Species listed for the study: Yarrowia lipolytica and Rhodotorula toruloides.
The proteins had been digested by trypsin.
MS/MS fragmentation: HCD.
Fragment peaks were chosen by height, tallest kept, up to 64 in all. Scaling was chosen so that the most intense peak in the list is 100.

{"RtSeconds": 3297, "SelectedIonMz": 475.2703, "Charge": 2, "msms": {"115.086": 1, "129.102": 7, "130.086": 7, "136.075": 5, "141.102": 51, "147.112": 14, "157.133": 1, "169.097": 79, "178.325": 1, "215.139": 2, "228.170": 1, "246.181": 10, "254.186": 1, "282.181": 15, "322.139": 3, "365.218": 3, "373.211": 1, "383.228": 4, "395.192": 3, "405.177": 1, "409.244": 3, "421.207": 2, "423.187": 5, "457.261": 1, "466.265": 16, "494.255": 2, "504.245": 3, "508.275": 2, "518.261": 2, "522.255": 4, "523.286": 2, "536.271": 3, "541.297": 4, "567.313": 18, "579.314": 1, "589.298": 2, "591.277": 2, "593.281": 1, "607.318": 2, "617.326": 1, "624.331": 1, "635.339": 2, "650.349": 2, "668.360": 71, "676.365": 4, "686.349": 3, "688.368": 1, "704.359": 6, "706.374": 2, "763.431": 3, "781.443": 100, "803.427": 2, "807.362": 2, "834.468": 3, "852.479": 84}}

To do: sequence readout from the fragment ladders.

The precursor appears at m/z 475.2703 with charge 2+; its neutral mass is 948.526 Da.

y series, read from the C-terminus, starting from water plus a proton (19.018):
y1 147.112: +128.094 = K
y2 246.181: +99.069 = V
y3 409.244: +163.063 = Y
y4 466.265: +57.021 = G
y5 567.313: +101.048 = T
y6 668.360: +101.047 = T
y7 781.443: +113.083 = L/I
y8 852.479: +71.036 = A
Remaining mass between the last y ion and MH+: 97.05 = P

Series: b; read from: N-terminus; start: a proton (1.007):
b2 169.097: +168.090 = a gap that may be A + P (this step gives no order)
b3 282.181: +113.084 = L/I
b4 383.228: +101.047 = T
b6 541.297: +158.069 = a gap that may be A + S, or G + T (this step gives no order)
b7 704.359: +163.062 = Y
b8 803.427: +99.068 = V
Last b ion to MH+ minus water: 128.10 = K

The match is the peptide PAITTGYVK. Its calculated mass is 948.528 Da. These steps cannot tell L from I.

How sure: 0.99
Assigned peaks:
- y1-H2O, 129.10
- y1-NH3, 130.09
- immonium Y, 136.08
- a2, 141.10
- y1, 147.11
- b2, 169.10
- internal IT, 215.14
- y2-H2O, 228.17
- y2, 246.18
- a3, 254.19
- b3, 282.18
- internal TGY, 322.14
- b4-H2O, 365.22
- b4, 383.23
- y3, 409.24
- internal TGYV, 421.21
- internal TTGY, 423.19
- y4, 466.27
- b6-H2O, 523.29
- b6, 541.30
- y5, 567.31
- y6-H2O, 650.35
- y6, 668.36
- a7, 676.37
- b7-H2O, 686.35
- b7, 704.36
- y7-H2O, 763.43
- y7, 781.44
- b8, 803.43
- y8-H2O, 834.47
- y8, 852.48